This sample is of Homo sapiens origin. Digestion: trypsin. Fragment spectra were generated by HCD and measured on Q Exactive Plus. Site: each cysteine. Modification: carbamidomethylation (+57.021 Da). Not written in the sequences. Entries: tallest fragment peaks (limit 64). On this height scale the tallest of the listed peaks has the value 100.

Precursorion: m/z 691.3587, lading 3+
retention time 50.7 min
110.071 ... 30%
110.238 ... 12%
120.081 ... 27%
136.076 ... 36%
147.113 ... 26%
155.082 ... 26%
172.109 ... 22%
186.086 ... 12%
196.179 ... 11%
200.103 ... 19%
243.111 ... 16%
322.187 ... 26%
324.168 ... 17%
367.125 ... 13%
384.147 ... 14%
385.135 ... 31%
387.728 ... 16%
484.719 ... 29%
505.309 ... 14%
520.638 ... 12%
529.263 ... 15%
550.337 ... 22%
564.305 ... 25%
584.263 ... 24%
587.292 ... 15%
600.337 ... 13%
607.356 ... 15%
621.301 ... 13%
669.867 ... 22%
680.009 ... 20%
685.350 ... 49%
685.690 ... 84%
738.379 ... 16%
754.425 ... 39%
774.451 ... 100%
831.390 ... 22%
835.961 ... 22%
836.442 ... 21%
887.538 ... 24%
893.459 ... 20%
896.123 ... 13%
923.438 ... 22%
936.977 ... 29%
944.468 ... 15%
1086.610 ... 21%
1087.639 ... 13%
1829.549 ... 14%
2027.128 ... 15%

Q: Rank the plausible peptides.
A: QASDYGINHAQLPLGNFVK (confidence 0.99)

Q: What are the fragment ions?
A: 147.113 y1+ +K, 564.305 y5+, 774.451 y7+ +PL, 387.728 y7++, 887.538 y8+ +L, 1086.610 y10+ +AQ, 754.425 y14++, 835.961 y15++ +Y, 893.459 y16++ +D, 936.977 y17++ +S, 200.103 b2+ +QA, 384.147 b4-H2O+, 385.135 b4-NH3+, 484.719 b9-H2O++, 584.263 b11-H2O++, 831.390 b16-H2O++, 172.109 a2+, 685.350 parent-H2O+++, 685.690 parent-NH3+++, 110.071 immonium H, 120.081 immonium F, 136.076 immonium Y

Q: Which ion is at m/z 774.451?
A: The peak at m/z 774.451 comes from y7+, that is, the last 7 residues (PLGNFVK), charge 1+.